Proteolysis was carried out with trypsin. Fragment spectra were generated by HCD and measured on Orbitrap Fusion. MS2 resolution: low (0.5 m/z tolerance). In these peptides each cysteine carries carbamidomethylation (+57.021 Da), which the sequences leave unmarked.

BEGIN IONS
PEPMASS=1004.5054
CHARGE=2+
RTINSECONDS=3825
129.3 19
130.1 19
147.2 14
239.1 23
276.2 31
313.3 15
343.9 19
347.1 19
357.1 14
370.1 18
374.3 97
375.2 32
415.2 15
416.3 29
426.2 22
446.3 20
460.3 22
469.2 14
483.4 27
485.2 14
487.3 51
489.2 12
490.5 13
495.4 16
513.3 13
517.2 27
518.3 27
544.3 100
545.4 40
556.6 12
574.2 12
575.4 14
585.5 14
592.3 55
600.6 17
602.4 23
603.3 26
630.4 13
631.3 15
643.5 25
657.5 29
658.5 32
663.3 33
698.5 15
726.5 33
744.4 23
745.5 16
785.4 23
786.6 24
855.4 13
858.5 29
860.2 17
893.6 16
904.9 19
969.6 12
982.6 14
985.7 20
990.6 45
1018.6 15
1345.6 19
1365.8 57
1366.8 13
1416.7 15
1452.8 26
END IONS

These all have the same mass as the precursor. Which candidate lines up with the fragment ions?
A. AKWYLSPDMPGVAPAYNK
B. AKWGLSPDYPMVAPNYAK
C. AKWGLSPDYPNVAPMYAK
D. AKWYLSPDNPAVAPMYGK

B, AKWGLSPDYPMVAPNYAK.

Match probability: 0.99
Identified fragments:
129.3: y1-H2O
147.2: y1
415.2: a4
426.2: b4-NH3
495.4: y4
556.6: b5
575.4: y5-NH3
592.3: y5
643.5: b6
663.3: y6
744.4: y7-H2O
855.4: b8
893.6: y8
990.6: y9
1018.6: b9
1345.6: b12
1365.8: y12
1366.8: y12+i
1416.7: b13
1452.8: y13